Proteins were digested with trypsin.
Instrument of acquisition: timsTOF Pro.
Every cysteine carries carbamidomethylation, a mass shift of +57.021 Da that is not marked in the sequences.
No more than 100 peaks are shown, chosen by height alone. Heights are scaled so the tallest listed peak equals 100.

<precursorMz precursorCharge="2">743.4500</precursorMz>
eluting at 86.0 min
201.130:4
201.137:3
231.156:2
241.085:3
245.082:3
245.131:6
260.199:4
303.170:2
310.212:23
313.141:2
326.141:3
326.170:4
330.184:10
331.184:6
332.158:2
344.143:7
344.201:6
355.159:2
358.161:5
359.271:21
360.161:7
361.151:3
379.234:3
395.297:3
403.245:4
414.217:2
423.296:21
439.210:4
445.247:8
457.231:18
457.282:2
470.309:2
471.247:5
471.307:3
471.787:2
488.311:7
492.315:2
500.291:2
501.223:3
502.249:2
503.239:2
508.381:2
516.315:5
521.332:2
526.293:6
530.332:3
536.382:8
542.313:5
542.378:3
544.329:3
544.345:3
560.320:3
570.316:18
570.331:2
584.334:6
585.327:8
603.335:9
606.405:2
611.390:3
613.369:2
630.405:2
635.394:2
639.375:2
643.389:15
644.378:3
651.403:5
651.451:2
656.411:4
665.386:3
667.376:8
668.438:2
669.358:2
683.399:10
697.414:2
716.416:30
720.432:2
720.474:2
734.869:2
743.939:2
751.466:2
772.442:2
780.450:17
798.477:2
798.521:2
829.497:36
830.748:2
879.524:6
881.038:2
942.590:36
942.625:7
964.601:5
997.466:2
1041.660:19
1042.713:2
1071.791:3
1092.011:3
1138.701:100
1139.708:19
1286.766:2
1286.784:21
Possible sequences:
  LSFPVILIDEVLK 99%
Elemental formula: C72H120N14O19 | Precursor error: +0.0 ppm | Matched intensity: 61% | Bonds covered: 10 of 12 | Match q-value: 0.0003 | Neutral mass: 1484.885 Da
Fragment matches:
internal FP 245.131
y2 260.199
internal PVI 310.212
b3-H2O 330.184
internal SFP 332.158
internal DEV 344.143
internal IDE 358.161
y3 359.271
internal PVIL 423.296
b4 445.247
internal IDEV 457.231
internal FPVI 457.282
internal LIDE 471.247
y4 488.311
y9++ 521.332
b5-H2O 526.293
internal PVILI 536.382
y5-H2O 585.327
y5 603.335
b6-H2O 639.375
y11++ 643.389
y6 716.416
y7 829.497
y8 942.590
y9 1041.660
y10 1138.701
y10 isotope 1139.708